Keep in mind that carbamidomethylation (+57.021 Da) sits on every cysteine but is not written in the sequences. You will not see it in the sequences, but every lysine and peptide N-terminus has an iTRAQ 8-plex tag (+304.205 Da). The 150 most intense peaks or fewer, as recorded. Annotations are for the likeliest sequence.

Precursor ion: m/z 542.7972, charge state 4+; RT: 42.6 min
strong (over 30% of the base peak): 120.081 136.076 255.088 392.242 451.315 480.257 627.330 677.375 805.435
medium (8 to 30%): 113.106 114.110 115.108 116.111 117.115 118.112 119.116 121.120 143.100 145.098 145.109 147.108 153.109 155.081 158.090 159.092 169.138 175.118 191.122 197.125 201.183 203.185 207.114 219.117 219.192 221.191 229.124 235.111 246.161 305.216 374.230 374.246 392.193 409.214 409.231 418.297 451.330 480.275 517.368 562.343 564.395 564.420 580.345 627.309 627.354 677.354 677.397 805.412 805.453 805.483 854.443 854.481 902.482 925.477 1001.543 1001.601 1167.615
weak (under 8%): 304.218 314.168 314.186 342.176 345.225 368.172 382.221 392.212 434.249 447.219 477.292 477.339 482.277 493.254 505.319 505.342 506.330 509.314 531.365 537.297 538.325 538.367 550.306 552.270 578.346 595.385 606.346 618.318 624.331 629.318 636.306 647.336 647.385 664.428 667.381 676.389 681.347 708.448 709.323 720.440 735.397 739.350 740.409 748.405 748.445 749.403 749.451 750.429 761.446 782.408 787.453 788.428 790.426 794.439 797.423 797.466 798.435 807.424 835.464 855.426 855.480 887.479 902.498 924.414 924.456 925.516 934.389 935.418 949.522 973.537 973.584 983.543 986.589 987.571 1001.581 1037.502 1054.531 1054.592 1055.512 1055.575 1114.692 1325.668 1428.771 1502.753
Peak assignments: {"175.118": "y1", "246.161": "y2", "409.214": "y3", "480.257": "y4", "627.330": "y5", "314.168": "y5^2", "740.409": "y6", "797.423": "y7", "854.443": "y8", "925.477": "y9", "1054.531": "y10", "1167.615": "y11", "392.242": "b1", "505.319": "b2", "562.343": "b3", "677.375": "b4", "748.405": "b5", "805.435": "b6", "902.482": "b7", "1001.543": "b8", "1428.771": "b13", "158.090": "y1-NH3", "229.124": "y2-NH3", "392.193": "y3-NH3", "1037.502": "y10-NH3", "983.543": "b8-H2O", "477.339": "a2", "136.076": "immonium Y", "113.106": "tag reporter", "114.110": "tag reporter", "115.108": "tag reporter", "116.111": "tag reporter", "117.115": "tag reporter", "118.112": "tag reporter", "119.116": "tag reporter", "121.120": "tag reporter"}
What it could be:
- SIGDAGPVIEAGGIFAYAR (confidence 0.99)
Theoretical neutral mass: 2167.1580 Da | Precursor error: +0.8 ppm | Intensity explained: 35% | Residues the ladder does not order: none

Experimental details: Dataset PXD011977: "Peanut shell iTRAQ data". Taxon: Arachis hypogaea. The sample: run type: fraction series; material: shell; extract: high-pH reversed-phase peptide fraction; itraq channels: mixed treatment conditions. Digestion of the proteins employed trypsin. MS/MS acquired on TripleTOF 5600.